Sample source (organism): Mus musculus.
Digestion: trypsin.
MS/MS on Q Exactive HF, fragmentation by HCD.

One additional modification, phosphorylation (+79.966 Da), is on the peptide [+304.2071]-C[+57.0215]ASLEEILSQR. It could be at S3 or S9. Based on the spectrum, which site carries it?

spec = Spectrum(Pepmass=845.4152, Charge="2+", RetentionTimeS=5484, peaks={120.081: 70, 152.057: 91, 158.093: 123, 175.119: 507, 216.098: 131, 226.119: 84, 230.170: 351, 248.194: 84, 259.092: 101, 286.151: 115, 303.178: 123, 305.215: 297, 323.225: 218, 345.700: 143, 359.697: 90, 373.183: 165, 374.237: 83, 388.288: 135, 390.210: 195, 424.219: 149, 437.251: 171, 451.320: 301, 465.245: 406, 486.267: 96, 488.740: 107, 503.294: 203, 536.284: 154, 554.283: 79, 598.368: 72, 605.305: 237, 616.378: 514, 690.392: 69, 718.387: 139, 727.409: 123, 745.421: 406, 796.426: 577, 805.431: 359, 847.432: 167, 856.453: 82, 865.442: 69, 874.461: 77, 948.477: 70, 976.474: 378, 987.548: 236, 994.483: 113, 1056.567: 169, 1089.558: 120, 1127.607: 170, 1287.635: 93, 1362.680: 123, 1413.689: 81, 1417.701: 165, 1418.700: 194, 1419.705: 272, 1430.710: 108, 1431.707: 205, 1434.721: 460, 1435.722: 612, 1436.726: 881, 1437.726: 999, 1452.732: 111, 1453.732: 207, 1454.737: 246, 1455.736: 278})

site: S3 | peptide: [+304.2071]-C[+57.0215]AS[+79.9663]LEEILSQR. The fragment evidence, y5+ at 616.378, y6+ at 745.421 and y8+ at 987.548, agrees with S3 but not with S9.

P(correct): 99%
Identified fragments: y1-NH3+ at 158.09 | y1+ at 175.12 | int SQ at 216.10 | int EE at 259.09 | y2-NH3+ at 286.15 | y2+ at 303.18 | intact tag at 305.22 | y3-NH3+ at 373.18 | y3+ at 390.21 | a1+ at 437.25 | b1+ at 465.25 | y4-NH3+ at 486.27 | y4+ at 503.29 | b2+ at 536.28 | y5-H2O+ at 598.37 | b3-H3PO4+ at 605.31 | y5+ at 616.38 | b4-H3PO4+ at 718.39 | y6-H2O+ at 727.41 | y6+ at 745.42 | p-H3PO4++ at 796.43 | b5-H3PO4+ at 847.43 | y7-H2O+ at 856.45 | y7+ at 874.46 | b6-H3PO4+ at 976.47 | y8+ at 987.55 | y9-H3PO4+ at 1056.57 | b7-H3PO4+ at 1089.56 | y10-H3PO4+ at 1127.61